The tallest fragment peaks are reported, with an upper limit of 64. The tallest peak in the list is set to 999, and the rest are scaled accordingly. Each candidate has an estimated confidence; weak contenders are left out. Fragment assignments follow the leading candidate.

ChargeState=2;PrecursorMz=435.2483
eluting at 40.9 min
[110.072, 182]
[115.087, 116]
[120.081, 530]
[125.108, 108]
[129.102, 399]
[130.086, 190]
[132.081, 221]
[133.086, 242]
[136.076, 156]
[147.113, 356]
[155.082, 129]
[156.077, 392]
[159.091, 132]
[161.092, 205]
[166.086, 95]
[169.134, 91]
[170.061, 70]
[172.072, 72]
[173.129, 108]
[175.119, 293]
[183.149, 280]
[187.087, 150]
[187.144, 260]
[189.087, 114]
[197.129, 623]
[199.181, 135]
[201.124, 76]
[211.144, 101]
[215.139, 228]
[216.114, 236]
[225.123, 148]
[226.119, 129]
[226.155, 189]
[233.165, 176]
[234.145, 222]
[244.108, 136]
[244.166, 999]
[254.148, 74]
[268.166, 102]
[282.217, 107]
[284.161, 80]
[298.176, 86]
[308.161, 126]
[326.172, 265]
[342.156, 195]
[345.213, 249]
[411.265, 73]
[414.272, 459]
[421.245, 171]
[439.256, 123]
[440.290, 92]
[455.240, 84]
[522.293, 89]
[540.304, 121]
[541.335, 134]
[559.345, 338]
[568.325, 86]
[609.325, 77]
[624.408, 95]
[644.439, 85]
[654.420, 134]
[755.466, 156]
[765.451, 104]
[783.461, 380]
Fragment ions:
156.077 y1
342.156 y2
455.240 y3
568.325 y4
189.087 b2
284.161 b3-H2O
161.092 a2
110.072 immonium H
159.091 immonium W
Top candidate: TSLILWH
Conf.: likely

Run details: The sample was obtained from Arabidopsis thaliana. The sample: material: anthers; time: flower stage 12-15; genotype: wild type; extract: anti-FLAG immunoprecipitation. Cleavage enzyme: trypsin. Mass spectrometer: LTQ. Fragmentation method: HCD.